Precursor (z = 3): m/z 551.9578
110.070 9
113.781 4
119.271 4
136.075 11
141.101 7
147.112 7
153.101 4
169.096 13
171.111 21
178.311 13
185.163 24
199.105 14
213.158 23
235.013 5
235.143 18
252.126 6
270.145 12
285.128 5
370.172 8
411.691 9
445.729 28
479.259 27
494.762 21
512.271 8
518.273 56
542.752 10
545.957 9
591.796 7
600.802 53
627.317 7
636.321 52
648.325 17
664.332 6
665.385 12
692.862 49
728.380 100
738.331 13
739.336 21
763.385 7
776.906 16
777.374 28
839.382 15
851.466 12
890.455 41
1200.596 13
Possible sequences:
1. TPALAPDHWQRPHK, 99%
Calculated mass: 1652.8536 Da | Precursor error: -1.2 ppm | Matched intensity: 58% | Bonds covered: 9 of 13 | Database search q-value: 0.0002 | Residues the ladder does not order: P6-D7, Q10-H13
Ions assigned:
110.070 9 immonium H
113.781 4 ?
119.271 4 ?
136.075 11 ?
141.101 7 int. PA-CO
147.112 7 y(1)
153.101 4 ?
169.096 13 int. PA
171.111 21 a(2)
178.311 13 ?
185.163 24 ?
199.105 14 b(2)
213.158 23 ?
235.013 5 ?
235.143 18 ?
252.126 6 ?
270.145 12 b(3)
285.128 5 ?
370.172 8 ?
411.691 9 ?
445.729 28 ?
479.259 27 ?
494.762 21 y(7)++
512.271 8 ?
518.273 56 y(13)+++
542.752 10 ?
545.957 9 p-H2O+++
591.796 7 y(9)-H2O++
600.802 53 y(9)++
627.317 7 y(10)-H2O++
636.321 52 y(10)++
648.325 17 ?
664.332 6 ?
665.385 12 y(5)
692.862 49 y(11)++
728.380 100 y(12)++
738.331 13 ?
739.336 21 ?
763.385 7 ?
776.906 16 y(13)++
777.374 28 ?
839.382 15 ?
851.466 12 y(6)
890.455 41 ?
1200.596 13 y(9)

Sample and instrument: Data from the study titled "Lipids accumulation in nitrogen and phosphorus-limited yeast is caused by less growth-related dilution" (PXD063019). The study's record names Yarrowia lipolytica and Rhodotorula toruloides. Conditions of this sample: strain: IFO0880; material: cells; method: label-free data-dependent acquisition, Orbitrap Fusion Lumos. Enzyme used for proteolysis: trypsin. Tandem mass spectra were obtained by HCD.